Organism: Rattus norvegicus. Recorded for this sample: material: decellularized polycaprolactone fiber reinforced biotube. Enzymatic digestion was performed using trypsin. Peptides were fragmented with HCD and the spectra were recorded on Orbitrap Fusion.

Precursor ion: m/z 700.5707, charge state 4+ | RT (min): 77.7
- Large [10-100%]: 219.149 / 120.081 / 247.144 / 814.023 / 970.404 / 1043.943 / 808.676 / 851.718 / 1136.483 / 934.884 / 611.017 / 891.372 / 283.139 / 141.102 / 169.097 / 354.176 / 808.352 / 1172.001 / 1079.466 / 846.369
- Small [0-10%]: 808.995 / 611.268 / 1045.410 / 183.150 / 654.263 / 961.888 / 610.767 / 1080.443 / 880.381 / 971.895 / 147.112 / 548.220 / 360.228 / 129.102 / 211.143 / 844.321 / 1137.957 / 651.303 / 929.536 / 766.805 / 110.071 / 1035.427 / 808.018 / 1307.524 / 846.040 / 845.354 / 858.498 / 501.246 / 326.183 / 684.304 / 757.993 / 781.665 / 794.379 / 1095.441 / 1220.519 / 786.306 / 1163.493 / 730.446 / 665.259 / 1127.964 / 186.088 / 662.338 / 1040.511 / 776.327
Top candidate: FVLPANAFASPLQNPDNHC[Carbamidomethyl]FC[Carbamidomethyl]TEK and a sodium ion in place of a proton (+21.982 Da), position not fixed by the fragments
Reliability: fairly confident
Ion assignments: imm(H) at 110.071, imm(F) at 120.081, y1-H2O at 129.102, internal-PA-CO at 141.102, y1 at 147.112, internal-PA at 169.097, internal-LP-CO at 183.150, internal-AN at 186.088, internal-LP at 211.143, a2 at 219.149, b2 at 247.144, internal-PAN at 283.139, internal-PANA at 354.176, b3 at 360.228, internal-PANAF at 501.246, y8 2+ at 548.220, y21 4+ at 610.767, y21 4+ 13C at 611.017, y21 4+ 13C2 at 611.268, y10 2+ at 665.259, y5 at 684.304, y19 3+ at 757.993, y20 3+ at 781.665, y12 2+ at 786.306, y21 3+ at 814.023, y6 at 844.321, y22 3+ at 851.718, y14 2+ at 891.372, y15 2+ at 934.884, y16-NH3 2+ at 961.888, y16 2+ at 970.404, y17-NH3 2+ at 1035.427, y17 2+ at 1043.943, y18 2+ at 1079.466, y8 at 1095.441, y19-NH3 2+ at 1127.964, y19 2+ at 1136.483, y20-NH3 2+ at 1163.493, y20 2+ at 1172.001, y21 2+ at 1220.519